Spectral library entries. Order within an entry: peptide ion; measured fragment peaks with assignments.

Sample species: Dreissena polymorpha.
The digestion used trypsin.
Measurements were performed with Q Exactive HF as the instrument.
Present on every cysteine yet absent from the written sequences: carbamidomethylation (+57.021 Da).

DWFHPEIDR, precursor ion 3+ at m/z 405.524
629.325	100 "y(5)"
612.301	7 "y(5)-NH3"
532.272	18 "y(4)"
514.262	3 "y(4)-H2O"
403.230	20 "y(3)"
383.697	3 "y(6)^2"
334.176	7
315.166	15 "y(5)^2"
302.113	3 "b(2)"
285.135	58 "internal FH"
284.103	3 "b(2)-H2O"
283.118	4
276.134	3
274.119	41 "a(2)"
268.108	27
257.139	19 "internal FH-CO"
257.091	3
239.081	8
227.102	11 "internal PE"
212.119	13
199.107	4 "internal PE-CO"
199.087	4
187.086	10
183.149	3
175.119	36 "y(1)"
170.060	10
169.076	7
166.061	20
159.091	11 "imm. W"
158.083	3
149.023	3
143.045	25
132.081	23
130.065	18
129.102	7
120.081	19 "imm. F"
110.072	49 "imm. H"
88.040	10 "a(1)"
86.097	19 "imm. L/I"
84.081	3
Confidence: firm

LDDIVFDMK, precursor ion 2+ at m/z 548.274
982.445	2 "y(8)"
957.460	4
867.446	2
842.434	6
729.352	4
642.840	2
639.319	5 "y(5)"
540.250	6 "y(4)"
519.316	1
502.339	2
443.213	2 "internal DDIV"
393.181	4 "y(3)"
362.172	5 "internal VFD"
344.144	11 "b(3)"
278.153	14 "y(2)"
233.166	4
230.149	4
229.118	16 "b(2)"
212.949	7
212.139	1
211.144	4
201.123	23 "a(2)"
187.144	4
183.150	9
183.113	11
175.119	9
173.129	11
159.092	2
157.133	4
147.113	11 "y(1)"
136.076	13
130.087	9 "y(1)-NH3"
129.102	31 "y(1)-H2O"
120.081	19 "imm. F"
110.071	8
104.053	11 "imm. M"
87.056	1
86.097	100 "imm. L/I"
84.081	17 "imm. K-NH3"
84.045	3
Confidence: firm

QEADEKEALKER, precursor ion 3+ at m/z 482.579
873.513	6 "y(7)"
745.423	50 "y(6)"
727.403	4 "y(6)-H2O"
616.378	50 "y(5)"
594.805	5
559.300	4 "y(9)^2"
555.208	5 "b(5)-H2O"
545.342	27 "y(4)"
501.784	5 "y(8)^2"
492.778	20 "y(8)-H2O^2"
476.574	14 "p-H2O^3"
437.262	21 "y(7)^2"
432.256	40 "y(3)"
426.161	25 "b(4)-H2O"
401.999	4
397.669	6
373.204	4
324.142	4
311.132	5 "b(3)-H2O"
304.162	18 "y(2)"
245.077	4 "internal DE"
241.081	16 "b(2)-NH3"
240.133	15
240.098	14 "b(2)-H2O"
213.211	24
213.086	14
212.103	8
195.113	4
195.076	17
187.071	5 "internal AD"
175.119	44 "y(1)"
167.081	6
129.102	100
129.066	4
112.087	4 "imm. R-NH3"
110.072	6
102.055	16 "imm. E"
Confidence: firm

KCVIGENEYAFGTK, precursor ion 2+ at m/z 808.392
1327.651	27 "y(12)"
1228.576	35 "y(11)"
1126.542	10
1115.497	63 "y(10)"
929.440	14 "y(8)"
799.880	8 "p-NH3^2"
686.360	10 "y(6)"
523.284	27 "y(5)"
473.285	8
452.247	30 "y(4)"
401.213	7
388.201	11 "b(3)"
371.177	7 "b(3)-NH3"
305.180	30 "y(3)"
289.131	14 "b(2)"
279.181	8
272.104	9 "b(2)-NH3"
271.124	7 "b(2)-H2O"
260.105	9 "internal CV"
232.111	30 "internal CV-CO"
175.120	20
156.336	7
147.113	26 "y(1)"
138.055	23
136.076	14 "imm. Y"
130.086	9 "y(1)-NH3"
129.102	100 "y(1)-H2O"
126.055	7
120.081	29 "imm. F"
Confidence: firm

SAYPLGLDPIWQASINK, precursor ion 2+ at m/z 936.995
1470.677	6
1341.716	30 "y(12)"
1171.609	28 "y(10)"
1056.586	77 "y(9)"
846.443	23 "y(7)"
660.362	6 "y(6)"
643.338	7 "y(6)-NH3"
532.308	11 "y(5)"
496.278	57 "internal PLGLD"
461.271	7 "y(4)"
383.192	5 "internal GLDP"
381.250	7 "internal PLGL"
353.255	10
326.174	5 "internal LDP"
322.140	7 "b(3)"
304.975	5
268.165	34 "internal PLG"
261.156	30 "y(2)"
261.126	9
244.128	5 "y(2)-NH3"
243.136	6
227.102	7
217.135	5
215.139	6
215.100	6
211.144	26 "internal PL"
210.026	5
201.123	6 "internal SI"
197.128	7
185.165	6
183.149	57 "internal PL-CO"
175.119	27
173.129	8 "internal SI-CO"
159.092	22 "imm. W"
159.078	5 "b(2)"
147.113	11 "y(1)"
136.076	100 "imm. Y"
130.086	10 "y(1)-NH3"
129.102	51 "y(1)-H2O"
Confidence: firm